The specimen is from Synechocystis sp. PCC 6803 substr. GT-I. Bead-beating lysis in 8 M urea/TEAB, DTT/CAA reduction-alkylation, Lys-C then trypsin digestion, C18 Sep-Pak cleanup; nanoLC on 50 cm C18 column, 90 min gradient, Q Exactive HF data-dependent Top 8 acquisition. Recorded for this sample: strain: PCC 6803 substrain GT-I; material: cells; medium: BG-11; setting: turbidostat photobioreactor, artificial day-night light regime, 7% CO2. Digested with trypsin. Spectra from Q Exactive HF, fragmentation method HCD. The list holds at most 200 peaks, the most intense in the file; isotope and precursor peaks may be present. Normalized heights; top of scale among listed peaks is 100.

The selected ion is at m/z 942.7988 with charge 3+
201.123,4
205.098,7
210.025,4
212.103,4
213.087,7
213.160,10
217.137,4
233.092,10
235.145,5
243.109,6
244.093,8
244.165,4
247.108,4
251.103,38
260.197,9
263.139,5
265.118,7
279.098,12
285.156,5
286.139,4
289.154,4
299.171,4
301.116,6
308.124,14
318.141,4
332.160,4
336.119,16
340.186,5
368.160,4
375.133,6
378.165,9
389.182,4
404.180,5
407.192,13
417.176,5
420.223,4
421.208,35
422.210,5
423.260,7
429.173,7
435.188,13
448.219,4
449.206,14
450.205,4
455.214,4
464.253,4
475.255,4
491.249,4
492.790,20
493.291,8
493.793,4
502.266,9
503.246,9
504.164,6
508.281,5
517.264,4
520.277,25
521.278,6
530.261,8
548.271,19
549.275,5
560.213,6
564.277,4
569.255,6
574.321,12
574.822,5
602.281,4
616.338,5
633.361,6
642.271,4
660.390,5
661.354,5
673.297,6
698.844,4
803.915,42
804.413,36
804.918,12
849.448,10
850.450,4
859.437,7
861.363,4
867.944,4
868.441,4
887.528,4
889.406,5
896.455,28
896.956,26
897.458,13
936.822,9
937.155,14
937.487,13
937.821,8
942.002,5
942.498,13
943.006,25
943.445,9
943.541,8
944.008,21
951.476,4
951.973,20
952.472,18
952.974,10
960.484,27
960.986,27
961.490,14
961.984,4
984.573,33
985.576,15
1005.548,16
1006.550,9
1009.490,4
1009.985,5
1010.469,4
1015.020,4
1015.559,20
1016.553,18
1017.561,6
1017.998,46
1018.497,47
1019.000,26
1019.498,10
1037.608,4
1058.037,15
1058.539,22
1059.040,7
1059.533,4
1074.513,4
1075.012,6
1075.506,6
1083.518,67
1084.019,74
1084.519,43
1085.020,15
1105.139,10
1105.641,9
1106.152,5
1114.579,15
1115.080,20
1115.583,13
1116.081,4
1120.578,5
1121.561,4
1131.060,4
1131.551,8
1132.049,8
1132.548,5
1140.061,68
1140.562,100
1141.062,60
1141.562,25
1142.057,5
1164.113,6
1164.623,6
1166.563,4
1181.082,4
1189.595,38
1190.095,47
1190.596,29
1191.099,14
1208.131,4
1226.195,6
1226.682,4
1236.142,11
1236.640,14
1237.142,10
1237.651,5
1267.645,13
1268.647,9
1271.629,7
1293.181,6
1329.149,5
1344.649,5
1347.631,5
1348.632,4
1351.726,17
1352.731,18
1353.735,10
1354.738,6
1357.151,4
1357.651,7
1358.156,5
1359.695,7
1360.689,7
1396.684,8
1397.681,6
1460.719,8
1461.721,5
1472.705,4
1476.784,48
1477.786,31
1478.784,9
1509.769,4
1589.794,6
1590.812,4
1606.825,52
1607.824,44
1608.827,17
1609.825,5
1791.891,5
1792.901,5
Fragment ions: 260.197 (y2), 423.260 (y3), 849.448 (y8), 1005.548 (y9), 1120.578 (y10), 1267.645 (y11), 1396.684 (y12), 698.844 (y12(2+)), 1509.769 (y13), 1606.825 (y14), 803.915 (y14(2+)), 867.944 (y15(2+)), 1791.891 (y16), 896.455 (y16(2+)), 960.484 (y17(2+)), 1017.998 (y18(2+)), 1083.518 (y19(2+)), 1140.061 (y20(2+)), 1189.595 (y21(2+)), 1357.151 (y24(2+)), 286.139 (b3), 449.206 (b4), 548.271 (b5), 661.354 (b6), 520.277 (y4-17), 1589.794 (y14-17), 859.437 (y15-17(2+)), 951.476 (y17-18(2+)), 951.973 (y17-17(2+)), 1009.490 (y18-17(2+)), 1131.060 (y20-18(2+)), 1131.551 (y20-17(2+)), 1181.082 (y21-17(2+)), 530.261 (b5-18), 889.406 (b8-18), 421.208 (a4), 633.361 (a6), 213.160 (internal VL), 235.145 (internal YV-28), 244.093 (internal DQ), 251.103 (internal N[+0.9840]Y-28), 263.139 (internal YV), 279.098 (internal N[+0.9840]Y), 301.116 (internal DQG), 336.119 (internal GN[+0.9840]Y), 340.186 (internal PLE), 375.133 (internal MDQ), 378.165 (internal N[+0.9840]YV), 429.173 (internal DQGQ), 435.188 (internal GN[+0.9840]YV), 491.249 (internal N[+0.9840]YVL), 602.281 (internal PLEFD), 422.210 (a4 iso1), 450.205 (b4 iso1), 521.278 (y4-17 iso1), 549.275 (b5 iso1), 804.413 (y14(2+) iso1), 804.918 (y14(2+) iso2), 850.450 (y8 iso1), 868.441 (y15(2+) iso1), 896.956 (y16(2+) iso1), 897.458 (y16(2+) iso2), 952.472 (y17-17(2+) iso1), 952.974 (y17-17(2+) iso2), 960.986 (y17(2+) iso1), 961.490 (y17(2+) iso2), 961.984 (y17(2+) iso3), 1006.550 (y9 iso1), 1009.985 (y18-17(2+) iso1), 1018.497 (y18(2+) iso1), 1019.000 (y18(2+) iso2), 1019.498 (y18(2+) iso3), 1084.019 (y19(2+) iso1), 1084.519 (y19(2+) iso2), 1085.020 (y19(2+) iso3), 1132.049 (y20-17(2+) iso1), 1132.548 (y20-17(2+) iso2), 1140.562 (y20(2+) iso1), 1141.062 (y20(2+) iso2), 1141.562 (y20(2+) iso3), 1190.095 (y21(2+) iso1), 1190.596 (y21(2+) iso2), 1191.099 (y21(2+) iso3), 1268.647 (y11 iso1), 1357.651 (y24(2+) iso1), 1358.156 (y24(2+) iso2), 1397.681 (y12 iso1), 1607.824 (y14 iso1), 1608.827 (y14 iso2), 1609.825 (y14 iso3), 1792.901 (y16 iso1)
Proposed sequence: LGN[+0.9840]YVLMDQGQPLEFDRPGASNYLK
Confidence: possible